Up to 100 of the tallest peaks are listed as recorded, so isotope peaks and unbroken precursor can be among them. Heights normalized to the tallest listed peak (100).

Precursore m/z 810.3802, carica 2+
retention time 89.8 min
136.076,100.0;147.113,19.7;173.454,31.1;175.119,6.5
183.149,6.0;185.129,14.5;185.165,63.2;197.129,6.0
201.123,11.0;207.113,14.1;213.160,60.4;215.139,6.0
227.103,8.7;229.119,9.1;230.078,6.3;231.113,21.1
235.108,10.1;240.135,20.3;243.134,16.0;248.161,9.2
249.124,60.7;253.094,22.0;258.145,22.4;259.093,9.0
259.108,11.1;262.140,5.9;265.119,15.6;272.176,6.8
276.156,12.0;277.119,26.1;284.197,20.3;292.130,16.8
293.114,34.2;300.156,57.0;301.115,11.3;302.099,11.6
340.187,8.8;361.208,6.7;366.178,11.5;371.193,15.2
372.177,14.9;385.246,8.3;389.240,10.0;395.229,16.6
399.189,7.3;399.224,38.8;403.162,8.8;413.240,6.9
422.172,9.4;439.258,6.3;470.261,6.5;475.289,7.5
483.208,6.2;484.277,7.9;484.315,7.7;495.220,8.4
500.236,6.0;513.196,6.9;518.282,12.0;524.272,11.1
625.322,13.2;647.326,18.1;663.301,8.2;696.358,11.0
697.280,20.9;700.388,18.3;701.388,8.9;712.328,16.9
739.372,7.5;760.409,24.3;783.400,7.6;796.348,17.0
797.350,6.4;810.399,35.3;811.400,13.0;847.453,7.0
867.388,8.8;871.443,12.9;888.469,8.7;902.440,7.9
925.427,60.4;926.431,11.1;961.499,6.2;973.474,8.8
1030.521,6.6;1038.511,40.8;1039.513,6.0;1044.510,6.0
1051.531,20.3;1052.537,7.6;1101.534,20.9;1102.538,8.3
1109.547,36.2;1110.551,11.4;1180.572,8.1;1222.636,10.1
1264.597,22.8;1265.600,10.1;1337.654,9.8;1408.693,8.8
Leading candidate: EFYEYQLEEIEK, 99%
Bond coverage: 10 of 11
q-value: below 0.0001
Species: Fusobacterium nucleatum
Neutral mass: 1618.746 Da
Explained peaks:
147.113 y1
276.156 y2
389.240 y3
518.282 y4
647.326 y5
760.409 y6
888.469 y7
1051.531 y8
1180.572 y9
277.119 b2
258.145 y2-H2O
871.443 y7-NH3
259.108 b2-H2O
422.172 b3-H2O
249.124 a2
371.193 QLE internal
372.177 LEE internal
500.236 QLEE internal
136.076 Imm-Y
1052.537 y8 M+1

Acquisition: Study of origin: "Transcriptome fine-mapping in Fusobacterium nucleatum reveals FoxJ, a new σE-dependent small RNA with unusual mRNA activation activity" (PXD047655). This sample is of Fusobacterium nucleatum subsp. nucleatum ATCC 23726 origin. Conditions of this sample: strain: ATCC 23726; material: cells; genome: NZ_CP028109.1. Cleavage enzyme: trypsin. Precursors were fragmented using HCD; instrument: Orbitrap Fusion.